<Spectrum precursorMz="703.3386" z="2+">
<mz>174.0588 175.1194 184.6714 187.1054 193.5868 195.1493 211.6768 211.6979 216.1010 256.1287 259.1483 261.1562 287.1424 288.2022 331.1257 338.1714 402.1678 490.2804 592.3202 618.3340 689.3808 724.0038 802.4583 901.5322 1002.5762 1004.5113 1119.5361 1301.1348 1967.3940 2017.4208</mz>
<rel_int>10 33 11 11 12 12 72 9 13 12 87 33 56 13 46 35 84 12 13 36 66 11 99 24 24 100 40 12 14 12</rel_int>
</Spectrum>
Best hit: (+42.01)-MLDPSIDSLMNK
Conf.: 0.90
Other possibilities: nothing close
PTMs: acetylation on the N-terminus
Chemical formula: C59H100N14O21S2
Error: -0.2 ppm
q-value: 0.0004
Protein match: DNA-directed RNA polymerase subunit omega (rpoZ, O35011)
Residues: 1-12
Observed mass: 1404.663 Da
Marked peaks:
261.16: y2 +NK
592.32: y5 +SLM
1004.51: y9
1119.54: y10 +D
174.06: b1 +(+42.01)-M
287.14: b2 +L
402.17: b3 +D
259.15: a2

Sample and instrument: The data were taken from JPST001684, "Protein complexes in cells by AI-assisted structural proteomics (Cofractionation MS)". The material is from Bacillus subtilis subsp. subtilis str. 168. The sample: strain: 168. The proteins underwent trypsin digestion. Data were collected on Q Exactive.